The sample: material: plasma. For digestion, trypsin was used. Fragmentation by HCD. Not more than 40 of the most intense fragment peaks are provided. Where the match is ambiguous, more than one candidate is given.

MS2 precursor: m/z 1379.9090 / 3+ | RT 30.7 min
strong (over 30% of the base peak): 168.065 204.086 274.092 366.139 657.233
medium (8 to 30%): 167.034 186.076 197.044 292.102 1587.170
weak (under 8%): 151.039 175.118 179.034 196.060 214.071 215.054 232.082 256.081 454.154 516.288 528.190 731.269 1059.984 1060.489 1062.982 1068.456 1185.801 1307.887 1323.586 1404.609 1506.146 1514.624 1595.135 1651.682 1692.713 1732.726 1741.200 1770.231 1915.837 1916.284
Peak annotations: no ion series assigned
Match: no confident match
Measured neutral mass: 4136.705 Da